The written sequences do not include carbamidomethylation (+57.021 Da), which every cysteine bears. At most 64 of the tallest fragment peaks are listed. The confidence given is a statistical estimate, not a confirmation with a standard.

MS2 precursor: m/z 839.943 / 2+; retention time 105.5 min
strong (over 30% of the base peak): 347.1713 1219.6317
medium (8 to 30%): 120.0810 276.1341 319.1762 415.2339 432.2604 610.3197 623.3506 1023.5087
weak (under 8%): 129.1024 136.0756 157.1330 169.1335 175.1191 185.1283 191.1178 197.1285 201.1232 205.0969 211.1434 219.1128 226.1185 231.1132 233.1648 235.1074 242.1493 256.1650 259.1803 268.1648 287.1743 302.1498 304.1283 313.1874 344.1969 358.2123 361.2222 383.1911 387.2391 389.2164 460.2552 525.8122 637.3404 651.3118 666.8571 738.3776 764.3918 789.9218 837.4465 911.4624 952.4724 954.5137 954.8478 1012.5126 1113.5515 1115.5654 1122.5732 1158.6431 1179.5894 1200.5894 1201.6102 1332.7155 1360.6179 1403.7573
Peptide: AGFALPVADVDSFTLR - 99%
Chemical formula: C77H119N19O23
Monoisotopic mass: 1677.8726 Da
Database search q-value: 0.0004
Neutral mass: 1677.871 Da
Order not shown by the fragments: A1-F3, S12-L15
Assignments: 175.12 is y(1)+; 623.35 is y(5)+; 738.38 is y(6)+; 837.45 is y(7)+; 952.47 is y(8)+; 1023.51 is y(9)+; 1122.57 is y(10)+; 1219.63 is y(11)+; 610.32 is y(11)++; 1332.72 is y(12)+; 666.86 is y(12)++; 1403.76 is y(13)+; 276.13 is b(3)+; 347.17 is b(4)+; 460.26 is b(5)+; 1201.61 is y(11)-H2O+; 319.18 is a(4)+; 432.26 is a(5)+; 157.13 is internal AL-CO; 169.13 is internal PV-CO; 185.13 is internal AL; 191.12 is internal FA-CO; 197.13 is internal PV; 205.10 is internal GF; 211.14 is internal LP; 219.11 is internal FA; 235.11 is internal SF; 268.16 is internal PVA; 383.19 is internal PVAD; 389.22 is internal GFAL; 120.08 is immonium F

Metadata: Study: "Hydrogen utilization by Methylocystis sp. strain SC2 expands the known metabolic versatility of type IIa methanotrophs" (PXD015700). Sample organism: Methylocystis hydrogenophila. enzyme=trypsin. Instrument for these spectra: Q Exactive.